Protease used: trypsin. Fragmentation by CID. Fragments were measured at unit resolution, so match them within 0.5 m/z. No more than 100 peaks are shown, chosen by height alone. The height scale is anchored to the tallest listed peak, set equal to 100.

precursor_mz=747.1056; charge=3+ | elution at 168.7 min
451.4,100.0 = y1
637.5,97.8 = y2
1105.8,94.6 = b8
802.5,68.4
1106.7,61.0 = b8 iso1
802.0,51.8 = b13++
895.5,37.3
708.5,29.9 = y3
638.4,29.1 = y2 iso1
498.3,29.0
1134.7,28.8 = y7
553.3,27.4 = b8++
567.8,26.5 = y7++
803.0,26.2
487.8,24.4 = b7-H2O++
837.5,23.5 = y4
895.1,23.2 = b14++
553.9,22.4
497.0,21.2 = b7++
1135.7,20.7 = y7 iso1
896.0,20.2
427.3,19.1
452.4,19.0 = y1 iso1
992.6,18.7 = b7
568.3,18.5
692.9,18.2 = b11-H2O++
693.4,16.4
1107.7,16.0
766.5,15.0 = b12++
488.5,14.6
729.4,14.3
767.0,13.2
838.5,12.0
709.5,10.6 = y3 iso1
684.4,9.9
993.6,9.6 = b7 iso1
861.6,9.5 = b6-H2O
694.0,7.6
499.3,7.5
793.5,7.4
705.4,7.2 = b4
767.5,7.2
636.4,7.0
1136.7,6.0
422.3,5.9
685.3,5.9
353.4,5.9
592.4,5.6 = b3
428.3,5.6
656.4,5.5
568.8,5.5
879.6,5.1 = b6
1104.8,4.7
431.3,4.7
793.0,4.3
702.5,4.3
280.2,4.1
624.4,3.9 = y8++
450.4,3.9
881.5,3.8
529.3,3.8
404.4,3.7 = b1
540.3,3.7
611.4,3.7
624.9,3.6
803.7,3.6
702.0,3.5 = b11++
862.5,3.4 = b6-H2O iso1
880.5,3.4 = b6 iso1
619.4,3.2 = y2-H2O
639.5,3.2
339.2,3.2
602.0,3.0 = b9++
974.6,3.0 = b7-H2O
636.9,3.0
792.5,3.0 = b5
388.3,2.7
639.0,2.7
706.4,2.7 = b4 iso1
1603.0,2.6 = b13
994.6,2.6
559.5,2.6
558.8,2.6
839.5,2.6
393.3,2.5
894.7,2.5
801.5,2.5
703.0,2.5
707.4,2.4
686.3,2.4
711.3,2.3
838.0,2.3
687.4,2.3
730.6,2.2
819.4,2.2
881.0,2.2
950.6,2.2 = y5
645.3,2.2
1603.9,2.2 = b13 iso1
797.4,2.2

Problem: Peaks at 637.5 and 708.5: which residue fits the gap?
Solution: The step is 71.0; alanine (A) has residue mass 71.0 and matches it.

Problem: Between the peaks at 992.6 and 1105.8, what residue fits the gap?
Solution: The match is leucine or isoleucine (L/I): gap 113.2, residue mass 113.1.

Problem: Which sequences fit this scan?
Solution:
- [TMTpro]-VMGISSLLPSLEAWK[TMTpro], 99%